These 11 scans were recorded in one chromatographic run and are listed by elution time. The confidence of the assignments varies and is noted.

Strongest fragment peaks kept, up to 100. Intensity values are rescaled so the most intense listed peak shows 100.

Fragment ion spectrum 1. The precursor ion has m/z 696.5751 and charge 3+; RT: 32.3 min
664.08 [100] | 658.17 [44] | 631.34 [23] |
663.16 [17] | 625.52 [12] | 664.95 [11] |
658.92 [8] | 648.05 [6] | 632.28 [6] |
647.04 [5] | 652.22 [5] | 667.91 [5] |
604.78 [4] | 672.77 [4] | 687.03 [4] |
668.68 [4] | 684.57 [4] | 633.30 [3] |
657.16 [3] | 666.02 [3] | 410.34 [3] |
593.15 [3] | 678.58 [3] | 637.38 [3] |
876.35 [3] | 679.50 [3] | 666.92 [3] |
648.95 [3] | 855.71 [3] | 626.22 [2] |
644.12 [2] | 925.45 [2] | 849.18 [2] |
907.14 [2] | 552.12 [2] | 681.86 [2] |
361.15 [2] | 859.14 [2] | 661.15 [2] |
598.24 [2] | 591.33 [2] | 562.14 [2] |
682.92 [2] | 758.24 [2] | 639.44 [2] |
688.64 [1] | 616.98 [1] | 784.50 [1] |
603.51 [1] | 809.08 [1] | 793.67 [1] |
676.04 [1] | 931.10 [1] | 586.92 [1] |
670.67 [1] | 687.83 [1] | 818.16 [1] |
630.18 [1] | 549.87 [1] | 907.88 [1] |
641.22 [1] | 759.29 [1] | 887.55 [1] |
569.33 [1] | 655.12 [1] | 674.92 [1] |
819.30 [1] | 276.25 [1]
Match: THS[Phospho]REQSS[Phospho]QES[Phospho]GEETR
Confidence: 30%
Next best: THS[Phospho]REQS[Phospho]SQES[Phospho]GEETR (prob. 15%); THS[Phospho]REQS[Phospho]S[Phospho]QESGEETR (prob. 15%); THSREQS[Phospho]S[Phospho]QES[Phospho]GEETR (prob. 10%)
The fragments leave the site open.
Annotated peaks (top candidate):
361.15	b6-98^2
552.12	b9-98^2
663.16	y15^3 or a5
664.08	prec-98^3
876.35	y14-98^2
925.45	y14^2

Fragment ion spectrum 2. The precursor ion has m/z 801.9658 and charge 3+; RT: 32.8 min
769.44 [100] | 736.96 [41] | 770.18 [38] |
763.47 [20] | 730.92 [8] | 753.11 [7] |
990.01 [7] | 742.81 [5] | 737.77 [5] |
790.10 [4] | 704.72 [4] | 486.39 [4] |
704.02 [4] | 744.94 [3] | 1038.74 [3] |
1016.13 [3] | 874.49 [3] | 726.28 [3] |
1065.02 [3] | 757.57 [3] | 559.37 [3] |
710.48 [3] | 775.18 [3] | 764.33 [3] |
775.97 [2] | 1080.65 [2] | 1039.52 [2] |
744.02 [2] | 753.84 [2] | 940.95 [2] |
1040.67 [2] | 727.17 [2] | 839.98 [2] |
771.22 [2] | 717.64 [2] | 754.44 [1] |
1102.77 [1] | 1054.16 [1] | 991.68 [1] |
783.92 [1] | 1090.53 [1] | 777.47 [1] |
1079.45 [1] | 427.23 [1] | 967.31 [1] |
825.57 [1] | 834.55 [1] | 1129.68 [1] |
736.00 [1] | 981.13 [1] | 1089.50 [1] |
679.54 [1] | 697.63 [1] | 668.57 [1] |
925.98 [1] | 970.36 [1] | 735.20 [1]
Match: AKKPES[Phospho]SKDSS[Phospho]EDES[Phospho]GPEEK
Confidence: 20%
Next best: AKKPES[Phospho]SKDS[Phospho]SEDES[Phospho]GPEEK (prob. 20%); AKKPESS[Phospho]KDSS[Phospho]EDES[Phospho]GPEEK (prob. 20%); AKKPESS[Phospho]KDS[Phospho]SEDES[Phospho]GPEEK (prob. 20%)
The fragments leave the site open.
Annotated peaks (top candidate):
559.37	y5
769.44	prec-98^3
874.49	b15-98^2
990.01	y17-98^2
1016.13	b18-98^2
1038.74	y17^2
1065.02	b18^2
1080.65	b19-98^2

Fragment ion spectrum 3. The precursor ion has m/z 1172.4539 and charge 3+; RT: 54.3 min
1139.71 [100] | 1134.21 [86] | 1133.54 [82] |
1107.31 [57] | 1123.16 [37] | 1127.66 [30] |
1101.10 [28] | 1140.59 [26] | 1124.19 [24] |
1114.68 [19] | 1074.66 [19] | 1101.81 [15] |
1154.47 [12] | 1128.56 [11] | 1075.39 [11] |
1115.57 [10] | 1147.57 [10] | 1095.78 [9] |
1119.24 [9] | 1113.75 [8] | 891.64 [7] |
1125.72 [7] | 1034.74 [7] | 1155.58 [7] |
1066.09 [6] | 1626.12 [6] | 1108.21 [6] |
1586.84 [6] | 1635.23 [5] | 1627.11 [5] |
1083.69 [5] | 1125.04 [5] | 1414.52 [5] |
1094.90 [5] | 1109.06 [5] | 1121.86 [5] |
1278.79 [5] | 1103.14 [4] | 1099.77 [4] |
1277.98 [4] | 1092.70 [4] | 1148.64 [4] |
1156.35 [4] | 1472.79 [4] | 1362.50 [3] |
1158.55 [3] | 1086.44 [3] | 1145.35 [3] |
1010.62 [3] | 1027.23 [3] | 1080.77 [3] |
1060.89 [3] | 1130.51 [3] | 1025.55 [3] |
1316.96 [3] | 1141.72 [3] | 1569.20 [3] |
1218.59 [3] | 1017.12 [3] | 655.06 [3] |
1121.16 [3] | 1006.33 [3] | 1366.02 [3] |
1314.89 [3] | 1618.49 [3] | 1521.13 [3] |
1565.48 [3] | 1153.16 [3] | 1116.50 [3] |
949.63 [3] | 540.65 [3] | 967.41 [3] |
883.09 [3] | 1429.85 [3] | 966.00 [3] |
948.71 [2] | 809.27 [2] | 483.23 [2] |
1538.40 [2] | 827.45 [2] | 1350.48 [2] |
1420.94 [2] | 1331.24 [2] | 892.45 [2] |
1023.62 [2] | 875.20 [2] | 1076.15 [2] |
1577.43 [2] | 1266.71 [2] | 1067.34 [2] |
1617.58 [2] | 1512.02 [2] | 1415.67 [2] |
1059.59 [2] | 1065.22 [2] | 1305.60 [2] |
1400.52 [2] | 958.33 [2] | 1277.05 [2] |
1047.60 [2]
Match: EGEAAGGDHET[Phospho]ESTS[Phospho]DKETDIDDRYGDLDAR via the M+1 peak
Confidence: 25%
Next best: EGEAAGGDHET[Phospho]ES[Phospho]TSDKETDIDDRYGDLDAR via the M+1 peak (prob. 15%); EGEAAGGDHETES[Phospho]TS[Phospho]DKETDIDDRYGDLDAR via the M+1 peak (prob. 10%); EGEAAGGDHET[Phospho]EST[Phospho]SDKETDIDDRYGDLDAR via the M+1 peak (prob. 10%)
The fragments leave the site open.
Annotated peaks (top candidate):
1134.21	b11
1139.71	prec-98^3
1350.48	b13
1618.49	b15

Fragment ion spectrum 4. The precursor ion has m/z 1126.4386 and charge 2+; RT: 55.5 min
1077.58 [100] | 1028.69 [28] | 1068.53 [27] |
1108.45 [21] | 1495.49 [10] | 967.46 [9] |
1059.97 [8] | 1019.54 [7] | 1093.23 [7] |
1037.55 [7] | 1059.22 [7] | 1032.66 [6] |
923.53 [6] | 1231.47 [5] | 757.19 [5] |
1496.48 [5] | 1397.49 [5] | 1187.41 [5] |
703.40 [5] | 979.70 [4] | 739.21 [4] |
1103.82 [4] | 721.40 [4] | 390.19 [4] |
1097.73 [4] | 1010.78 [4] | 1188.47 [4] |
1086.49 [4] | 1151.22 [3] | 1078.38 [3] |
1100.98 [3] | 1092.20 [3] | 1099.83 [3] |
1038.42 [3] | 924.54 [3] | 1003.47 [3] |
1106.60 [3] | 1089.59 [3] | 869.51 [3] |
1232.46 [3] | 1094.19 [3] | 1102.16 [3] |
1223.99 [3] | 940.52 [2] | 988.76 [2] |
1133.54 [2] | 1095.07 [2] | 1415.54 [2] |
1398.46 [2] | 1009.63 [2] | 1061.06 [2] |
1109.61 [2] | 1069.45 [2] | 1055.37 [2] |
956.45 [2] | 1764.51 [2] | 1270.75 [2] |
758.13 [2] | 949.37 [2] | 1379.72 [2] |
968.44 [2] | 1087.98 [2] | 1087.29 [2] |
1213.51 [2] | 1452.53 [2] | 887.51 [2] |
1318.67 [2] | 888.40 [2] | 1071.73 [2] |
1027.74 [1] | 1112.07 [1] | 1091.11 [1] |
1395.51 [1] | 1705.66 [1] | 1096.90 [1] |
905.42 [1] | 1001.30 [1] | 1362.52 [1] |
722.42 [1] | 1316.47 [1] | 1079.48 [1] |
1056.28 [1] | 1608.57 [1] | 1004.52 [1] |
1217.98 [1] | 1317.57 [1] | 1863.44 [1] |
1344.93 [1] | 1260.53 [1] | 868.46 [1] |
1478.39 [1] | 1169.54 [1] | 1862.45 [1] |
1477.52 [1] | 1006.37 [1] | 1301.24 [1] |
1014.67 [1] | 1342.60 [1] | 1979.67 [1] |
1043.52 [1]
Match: MGPSSSPIPS[Phospho]PS[Phospho]PS[Phospho]PTDSKR
Confidence: 95%
Next best: nothing close
Annotated peaks:
390.19	y3
703.40	y6
757.19	b8
758.13	b8 M+1
869.51	y8-98
923.53	b10-98
924.54	b10-98 M+1
940.52	y16^2
967.46	y8
968.44	y8 M+1
1003.47	b10-18
1004.52	b10-18 M+1
1077.58	prec-98^2
1133.54	y10-98
1187.41	b12-98
1188.47	b12-98 M+1
1231.47	y10
1232.46	y10 M+1
1397.49	y12-98
1495.49	y12
1496.48	y12 M+1

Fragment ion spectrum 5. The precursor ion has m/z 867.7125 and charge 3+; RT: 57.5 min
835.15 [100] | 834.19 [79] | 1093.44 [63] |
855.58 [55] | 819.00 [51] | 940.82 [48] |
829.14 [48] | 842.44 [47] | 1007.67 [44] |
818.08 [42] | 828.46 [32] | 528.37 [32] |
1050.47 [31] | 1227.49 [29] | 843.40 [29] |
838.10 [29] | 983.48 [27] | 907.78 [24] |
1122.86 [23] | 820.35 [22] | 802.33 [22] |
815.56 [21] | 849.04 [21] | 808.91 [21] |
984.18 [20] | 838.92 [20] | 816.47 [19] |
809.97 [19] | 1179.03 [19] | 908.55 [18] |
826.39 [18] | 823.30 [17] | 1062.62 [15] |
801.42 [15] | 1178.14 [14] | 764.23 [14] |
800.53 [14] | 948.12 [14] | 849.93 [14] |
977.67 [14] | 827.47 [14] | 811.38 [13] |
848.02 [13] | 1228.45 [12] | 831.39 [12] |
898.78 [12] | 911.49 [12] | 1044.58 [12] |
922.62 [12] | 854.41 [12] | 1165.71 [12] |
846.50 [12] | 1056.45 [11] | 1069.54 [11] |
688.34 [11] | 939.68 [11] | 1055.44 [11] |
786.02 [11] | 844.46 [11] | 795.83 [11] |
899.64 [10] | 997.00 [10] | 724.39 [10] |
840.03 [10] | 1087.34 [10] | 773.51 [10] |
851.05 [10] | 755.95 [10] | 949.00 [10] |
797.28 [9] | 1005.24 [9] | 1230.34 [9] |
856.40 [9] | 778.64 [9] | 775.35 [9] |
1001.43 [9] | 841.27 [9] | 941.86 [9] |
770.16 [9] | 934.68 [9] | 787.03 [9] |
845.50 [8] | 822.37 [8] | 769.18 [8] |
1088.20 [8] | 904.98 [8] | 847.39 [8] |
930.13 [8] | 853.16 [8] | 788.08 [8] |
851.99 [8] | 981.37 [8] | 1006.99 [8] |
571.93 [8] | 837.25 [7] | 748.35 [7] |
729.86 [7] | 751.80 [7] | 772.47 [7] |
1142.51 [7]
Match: LQS[Phospho]TEFSPSGSEAGSPGLQNGEGQR via the M+1 peak
Confidence: 10%
Next best: LQSTEFS[Phospho]PSGSEAGSPGLQNGEGQR via the M+1 peak (prob. 10%); LQST[Phospho]EFSPSGSEAGSPGLQNGEGQR via the M+1 peak (prob. 5%)
The fragments leave the site open.
Annotated peaks (top candidate):
528.37	y10^2
571.93	y11^2
688.34	b6-98
724.39	b15-98^2
729.86	b14^2
772.47	y16^2
775.35	b7-98
801.42	b17-98^2
835.15	prec-98^3
981.37	y20^2
1007.67	b21-98^2
1055.44	y10
1056.45	b21^2
1142.51	y11

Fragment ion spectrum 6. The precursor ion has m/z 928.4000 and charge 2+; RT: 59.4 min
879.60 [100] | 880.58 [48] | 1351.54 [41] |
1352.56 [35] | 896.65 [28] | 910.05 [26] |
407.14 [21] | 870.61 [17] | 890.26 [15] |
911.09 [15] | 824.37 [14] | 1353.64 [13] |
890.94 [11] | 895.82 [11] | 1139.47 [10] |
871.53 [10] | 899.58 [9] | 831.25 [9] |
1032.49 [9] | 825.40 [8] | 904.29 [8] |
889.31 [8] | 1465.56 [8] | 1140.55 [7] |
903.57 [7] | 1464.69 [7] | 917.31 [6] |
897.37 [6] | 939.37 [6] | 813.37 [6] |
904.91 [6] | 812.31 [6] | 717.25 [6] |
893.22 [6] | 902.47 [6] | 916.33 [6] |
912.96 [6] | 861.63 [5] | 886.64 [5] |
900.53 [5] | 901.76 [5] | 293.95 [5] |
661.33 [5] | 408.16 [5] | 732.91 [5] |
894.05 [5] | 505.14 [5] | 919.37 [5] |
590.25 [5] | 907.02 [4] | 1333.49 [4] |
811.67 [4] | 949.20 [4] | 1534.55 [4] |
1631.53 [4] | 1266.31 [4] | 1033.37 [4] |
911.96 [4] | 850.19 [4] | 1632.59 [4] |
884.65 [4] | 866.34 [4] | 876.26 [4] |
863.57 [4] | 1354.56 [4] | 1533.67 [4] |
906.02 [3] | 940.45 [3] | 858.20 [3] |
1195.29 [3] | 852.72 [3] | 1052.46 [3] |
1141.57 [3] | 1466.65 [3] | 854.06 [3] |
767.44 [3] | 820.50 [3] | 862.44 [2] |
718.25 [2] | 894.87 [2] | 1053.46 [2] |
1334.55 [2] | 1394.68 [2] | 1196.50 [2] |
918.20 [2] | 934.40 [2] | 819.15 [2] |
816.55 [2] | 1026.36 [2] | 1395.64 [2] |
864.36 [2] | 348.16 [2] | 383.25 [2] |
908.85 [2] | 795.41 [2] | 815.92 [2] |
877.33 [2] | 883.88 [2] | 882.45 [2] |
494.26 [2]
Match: S[Phospho]HSLPN[Deamidated]SLDYAQASER
Confidence: 90%
Next best: nothing close
Annotated peaks:
293.95	b3-98
407.14	b4-98
408.16	b4-98 M+1
505.14	b4
590.25	y5
661.33	y6
717.25	b6
718.25	b6 M+1
824.37	y7
825.40	y7 M+1
879.60	prec-98^2
889.31	a8
917.31	b8
918.20	b8 M+1
919.37	prec-18^2
934.40	b9-98
939.37	y8
940.45	y8 M+1
1032.49	b9
1033.37	b9 M+1
1052.46	y9
1053.46	y9 M+1
1139.47	y10
1140.55	y10 M+1
1333.49	y12-18
1351.54	y12
1352.56	y12 M+1
1394.68	b12
1395.64	b12 M+1
1464.69	y13
1465.56	b13
1466.65	b13 M+1
1533.67	y14-18
1534.55	b14-18

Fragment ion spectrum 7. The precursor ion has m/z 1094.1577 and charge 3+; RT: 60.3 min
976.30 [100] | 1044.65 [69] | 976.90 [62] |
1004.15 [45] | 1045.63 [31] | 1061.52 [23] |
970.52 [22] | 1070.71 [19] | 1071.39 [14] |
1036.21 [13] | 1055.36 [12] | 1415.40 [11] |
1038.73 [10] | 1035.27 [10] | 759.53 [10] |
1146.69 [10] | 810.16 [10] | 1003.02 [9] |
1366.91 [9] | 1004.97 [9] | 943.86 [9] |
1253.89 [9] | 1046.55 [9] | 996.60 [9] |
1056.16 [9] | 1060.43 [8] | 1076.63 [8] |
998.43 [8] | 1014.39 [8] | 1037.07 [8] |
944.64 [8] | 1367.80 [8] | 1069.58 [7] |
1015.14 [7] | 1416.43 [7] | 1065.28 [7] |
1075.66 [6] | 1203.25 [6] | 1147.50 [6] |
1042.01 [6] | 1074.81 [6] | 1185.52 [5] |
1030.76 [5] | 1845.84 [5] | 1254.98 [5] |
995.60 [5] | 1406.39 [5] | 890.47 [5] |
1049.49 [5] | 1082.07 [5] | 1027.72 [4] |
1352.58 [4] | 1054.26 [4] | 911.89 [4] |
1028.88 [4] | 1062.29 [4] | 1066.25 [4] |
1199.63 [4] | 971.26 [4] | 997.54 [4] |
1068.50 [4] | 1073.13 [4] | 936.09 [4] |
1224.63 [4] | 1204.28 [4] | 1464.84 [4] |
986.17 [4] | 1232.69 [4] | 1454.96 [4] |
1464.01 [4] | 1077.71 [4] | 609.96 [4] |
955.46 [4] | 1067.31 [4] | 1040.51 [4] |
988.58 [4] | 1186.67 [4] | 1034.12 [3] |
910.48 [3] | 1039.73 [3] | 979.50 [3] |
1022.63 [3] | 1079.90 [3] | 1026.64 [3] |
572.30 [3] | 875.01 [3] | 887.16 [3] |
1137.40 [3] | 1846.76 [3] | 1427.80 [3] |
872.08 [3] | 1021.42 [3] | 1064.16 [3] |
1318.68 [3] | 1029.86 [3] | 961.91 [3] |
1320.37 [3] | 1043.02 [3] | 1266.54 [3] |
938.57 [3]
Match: GDT[Phospho]PPPETITDTNLETPSDTERQDQSVQK via the M+1 peak
Confidence: 75%
Next best: nothing close
Annotated peaks:
759.53	y13^2
810.16	y14^2
890.47	b9-98
943.86	y25^3
976.30	y26^3
1004.15	y27-98^3
1038.73	y18^2
1071.39	b10-18
1146.69	y20^2 or b21^2
1203.25	y21^2
1224.63	b22^2
1253.89	y22^2
1366.91	y24^2
1415.40	y25^2

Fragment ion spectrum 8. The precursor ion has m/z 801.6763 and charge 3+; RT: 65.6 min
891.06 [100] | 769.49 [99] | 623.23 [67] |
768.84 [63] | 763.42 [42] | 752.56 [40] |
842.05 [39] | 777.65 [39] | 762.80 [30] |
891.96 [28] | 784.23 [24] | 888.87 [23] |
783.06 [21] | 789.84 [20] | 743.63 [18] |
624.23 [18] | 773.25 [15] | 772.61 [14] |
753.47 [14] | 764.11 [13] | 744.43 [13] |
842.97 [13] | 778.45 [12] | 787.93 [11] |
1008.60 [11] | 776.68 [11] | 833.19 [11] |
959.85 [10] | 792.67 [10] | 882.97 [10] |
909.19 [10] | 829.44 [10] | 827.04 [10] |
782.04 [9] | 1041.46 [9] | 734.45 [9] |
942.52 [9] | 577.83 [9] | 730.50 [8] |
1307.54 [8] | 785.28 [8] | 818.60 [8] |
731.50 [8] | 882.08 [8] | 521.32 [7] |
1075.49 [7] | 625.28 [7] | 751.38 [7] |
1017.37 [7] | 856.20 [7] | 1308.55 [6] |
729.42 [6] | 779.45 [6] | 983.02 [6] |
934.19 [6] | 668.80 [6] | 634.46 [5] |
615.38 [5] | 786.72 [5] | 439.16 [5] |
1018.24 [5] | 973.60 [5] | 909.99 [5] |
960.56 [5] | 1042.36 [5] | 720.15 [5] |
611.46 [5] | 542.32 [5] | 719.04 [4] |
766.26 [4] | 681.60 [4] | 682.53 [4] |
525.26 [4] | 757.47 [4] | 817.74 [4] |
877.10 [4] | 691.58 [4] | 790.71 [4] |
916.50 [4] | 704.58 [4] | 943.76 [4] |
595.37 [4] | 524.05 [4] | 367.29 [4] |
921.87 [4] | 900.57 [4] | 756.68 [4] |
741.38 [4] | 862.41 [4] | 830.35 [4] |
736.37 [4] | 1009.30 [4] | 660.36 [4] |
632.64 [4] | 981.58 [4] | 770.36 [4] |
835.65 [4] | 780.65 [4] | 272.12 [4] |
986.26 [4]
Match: RPPS[Phospho]PDVIVLS[Phospho]DSEQPSS[Phospho]PR
Confidence: 70%
Next best: RPPS[Phospho]PDVIVLSDS[Phospho]EQPSS[Phospho]PR (prob. 25%)
The fragments leave the site open.
Annotated peaks (top candidate):
272.12	y2
439.16	y3
525.26	y5-98
577.83	b10^2
615.38	b5
623.23	y5
624.23	y5 M+1
719.04	b12^2
751.38	y6
762.80	b13^2
769.49	prec-98^3
777.65	b14-98^2
787.93	y13^2
827.04	b14^2
829.44	b7
830.35	b7 M+1
842.05	b15-98^2
862.41	y7-18
891.06	b15^2
942.52	b8
983.02	b17^2
1017.37	b18-98^2
1041.46	b9
1042.36	b9 M+1

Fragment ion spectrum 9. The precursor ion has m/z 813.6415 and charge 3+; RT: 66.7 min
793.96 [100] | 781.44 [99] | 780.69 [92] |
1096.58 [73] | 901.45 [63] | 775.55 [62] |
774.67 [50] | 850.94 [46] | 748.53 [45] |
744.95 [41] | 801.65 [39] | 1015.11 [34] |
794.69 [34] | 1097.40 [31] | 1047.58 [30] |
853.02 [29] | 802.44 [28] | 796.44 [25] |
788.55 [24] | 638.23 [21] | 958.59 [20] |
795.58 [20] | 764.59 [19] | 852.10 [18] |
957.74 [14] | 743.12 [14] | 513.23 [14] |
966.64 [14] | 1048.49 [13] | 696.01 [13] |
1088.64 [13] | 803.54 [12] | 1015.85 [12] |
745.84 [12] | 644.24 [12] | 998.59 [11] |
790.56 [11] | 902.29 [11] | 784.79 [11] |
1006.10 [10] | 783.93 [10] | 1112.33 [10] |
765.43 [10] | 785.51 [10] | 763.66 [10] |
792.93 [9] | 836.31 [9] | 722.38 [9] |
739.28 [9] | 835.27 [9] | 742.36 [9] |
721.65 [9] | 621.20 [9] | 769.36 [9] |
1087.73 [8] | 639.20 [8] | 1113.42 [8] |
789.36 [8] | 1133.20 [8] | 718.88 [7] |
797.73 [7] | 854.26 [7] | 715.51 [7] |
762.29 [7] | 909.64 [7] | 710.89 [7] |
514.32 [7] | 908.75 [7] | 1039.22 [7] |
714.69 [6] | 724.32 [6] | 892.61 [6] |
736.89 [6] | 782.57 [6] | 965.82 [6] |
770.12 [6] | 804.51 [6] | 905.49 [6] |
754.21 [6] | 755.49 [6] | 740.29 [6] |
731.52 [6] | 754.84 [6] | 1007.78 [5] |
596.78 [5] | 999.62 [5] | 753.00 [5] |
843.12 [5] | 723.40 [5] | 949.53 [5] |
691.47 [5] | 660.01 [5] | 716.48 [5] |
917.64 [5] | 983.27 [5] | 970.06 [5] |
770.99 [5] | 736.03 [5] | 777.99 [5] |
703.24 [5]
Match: SC[Carbamidomethyl]YNLTNPSDS[Phospho]GRGS[Phospho]S[Phospho]LLDR
Confidence: 40%
Next best: SC[Carbamidomethyl]YNLTNPS[Phospho]DSGRGS[Phospho]S[Phospho]LLDR (prob. 20%); SC[Carbamidomethyl]YNLTNPS[Phospho]DS[Phospho]GRGS[Phospho]SLLDR (prob. 15%); SC[Carbamidomethyl]YNLTNPS[Phospho]DS[Phospho]GRGSS[Phospho]LLDR (prob. 15%)
The fragments leave the site open.
Annotated peaks (top candidate):
621.20	b5-17
638.23	b5
639.20	b5 M+1
644.24	y10^2
739.28	b6
740.29	b6 M+1
744.95	y13-98^2 or y12^2
781.44	prec-98^3
793.96	y13^2
835.27	b7-18
836.31	b7-17
850.94	y14^2
901.45	y15^2
970.06	b17-98^2
1015.11	y17^2
1096.58	y18^2

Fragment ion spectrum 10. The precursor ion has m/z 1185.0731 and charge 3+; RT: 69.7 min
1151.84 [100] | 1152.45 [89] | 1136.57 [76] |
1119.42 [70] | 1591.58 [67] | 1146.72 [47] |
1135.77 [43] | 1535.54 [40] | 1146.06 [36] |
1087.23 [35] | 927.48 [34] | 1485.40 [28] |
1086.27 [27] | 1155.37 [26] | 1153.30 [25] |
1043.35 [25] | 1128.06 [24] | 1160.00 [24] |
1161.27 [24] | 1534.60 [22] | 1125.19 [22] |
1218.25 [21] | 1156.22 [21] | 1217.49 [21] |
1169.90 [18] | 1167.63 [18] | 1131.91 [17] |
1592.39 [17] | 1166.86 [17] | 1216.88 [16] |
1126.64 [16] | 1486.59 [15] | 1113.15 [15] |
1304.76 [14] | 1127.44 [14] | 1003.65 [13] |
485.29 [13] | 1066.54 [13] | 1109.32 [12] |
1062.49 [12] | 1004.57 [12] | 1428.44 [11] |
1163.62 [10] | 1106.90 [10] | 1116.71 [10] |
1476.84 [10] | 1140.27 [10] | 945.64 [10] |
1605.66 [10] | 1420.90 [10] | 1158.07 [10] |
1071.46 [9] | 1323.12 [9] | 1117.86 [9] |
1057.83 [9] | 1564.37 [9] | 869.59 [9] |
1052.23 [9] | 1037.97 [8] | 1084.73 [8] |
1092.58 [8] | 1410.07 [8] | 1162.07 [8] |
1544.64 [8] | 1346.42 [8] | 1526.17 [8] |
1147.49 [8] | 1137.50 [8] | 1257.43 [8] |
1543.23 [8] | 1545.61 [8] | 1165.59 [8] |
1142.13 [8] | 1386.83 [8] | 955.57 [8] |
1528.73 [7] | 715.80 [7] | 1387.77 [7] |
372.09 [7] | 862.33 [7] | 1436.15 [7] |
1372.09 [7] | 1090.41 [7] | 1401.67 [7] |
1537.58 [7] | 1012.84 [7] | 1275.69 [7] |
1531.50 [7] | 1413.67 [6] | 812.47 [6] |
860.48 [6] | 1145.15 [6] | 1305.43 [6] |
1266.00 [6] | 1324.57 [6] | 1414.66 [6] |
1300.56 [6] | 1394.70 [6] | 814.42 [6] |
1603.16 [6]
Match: EVEEDS[Phospho]EDEEMS[Phospho]EDEDDSS[Phospho]GEEEVVIPQK
Confidence: 30%
Next best: EVEEDS[Phospho]EDEEMS[Phospho]EDEDDS[Phospho]SGEEEVVIPQK (prob. 30%); EVEEDS[Phospho]EDEEMSEDEDDS[Phospho]S[Phospho]GEEEVVIPQK (prob. 10%); EVEEDSEDEEMS[Phospho]EDEDDS[Phospho]S[Phospho]GEEEVVIPQK (prob. 10%)
The fragments leave the site open.
Annotated peaks (top candidate):
372.09	y3
485.29	y4
812.47	y7
1037.97	b17-98^2
1087.23	b17^2
1152.45	prec-98^3
1386.83	b23-98^2
1485.40	b24^2 or y25-98^2
1591.58	b26^2

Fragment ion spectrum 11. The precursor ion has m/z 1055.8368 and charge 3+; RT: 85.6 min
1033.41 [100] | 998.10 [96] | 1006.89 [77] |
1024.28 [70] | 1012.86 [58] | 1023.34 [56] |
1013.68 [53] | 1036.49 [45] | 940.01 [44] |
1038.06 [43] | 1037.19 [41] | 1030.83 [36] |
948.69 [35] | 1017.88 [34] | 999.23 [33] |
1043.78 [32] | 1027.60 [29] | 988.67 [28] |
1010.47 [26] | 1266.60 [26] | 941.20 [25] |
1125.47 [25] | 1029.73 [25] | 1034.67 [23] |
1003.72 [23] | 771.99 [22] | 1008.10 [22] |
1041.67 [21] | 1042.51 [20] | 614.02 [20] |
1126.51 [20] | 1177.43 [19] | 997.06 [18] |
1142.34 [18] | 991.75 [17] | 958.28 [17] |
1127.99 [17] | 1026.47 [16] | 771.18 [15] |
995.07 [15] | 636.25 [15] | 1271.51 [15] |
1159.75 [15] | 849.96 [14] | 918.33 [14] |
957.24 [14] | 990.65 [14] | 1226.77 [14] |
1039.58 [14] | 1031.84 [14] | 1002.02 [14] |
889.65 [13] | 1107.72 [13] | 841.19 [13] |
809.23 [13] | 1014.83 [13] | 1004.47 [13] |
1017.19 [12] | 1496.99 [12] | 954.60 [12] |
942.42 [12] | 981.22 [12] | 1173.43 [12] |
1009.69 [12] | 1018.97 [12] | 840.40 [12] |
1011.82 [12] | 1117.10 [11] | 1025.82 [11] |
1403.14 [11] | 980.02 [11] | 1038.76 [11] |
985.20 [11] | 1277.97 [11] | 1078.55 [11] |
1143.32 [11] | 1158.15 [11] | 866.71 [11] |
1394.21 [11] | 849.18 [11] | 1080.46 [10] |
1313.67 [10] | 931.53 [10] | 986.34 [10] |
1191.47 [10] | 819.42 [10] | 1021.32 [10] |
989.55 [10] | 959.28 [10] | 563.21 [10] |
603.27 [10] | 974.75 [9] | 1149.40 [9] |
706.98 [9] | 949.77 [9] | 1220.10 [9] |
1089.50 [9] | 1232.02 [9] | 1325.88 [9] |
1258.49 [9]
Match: DTSS[Phospho]NDINGGVEPTPSTVSTPSPSADLLGLR via the M+1 peak
Confidence: 15%
Next best: DTS[Phospho]SNDINGGVEPTPSTVSTPSPSADLLGLR via the M+1 peak (prob. 15%); DT[Phospho]SSNDINGGVEPTPSTVSTPSPSADLLGLR via the M+1 peak (prob. 5%); DT[Phospho]SSNDIN[Deamidated]GGVEPTPSTVSTPSPSADLLGLR (prob. 5%)
Annotated peaks (top candidate):
948.69	y19^2
1012.86	y20^2
1024.28	b10-17
1125.47	y11
1126.51	y11 M+1
1226.77	y12
1313.67	y13

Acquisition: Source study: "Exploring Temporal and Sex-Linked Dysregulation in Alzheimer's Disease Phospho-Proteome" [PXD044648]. Sample source (organism): Mus musculus. The sample: material: hippocampus; time: 9 months of age; extract: TiO2-enriched phosphopeptides. Digest: trypsin. Acquisition: CID on LTQ Orbitrap Elite. Fragments were measured at unit resolution, so match them within 0.5 m/z.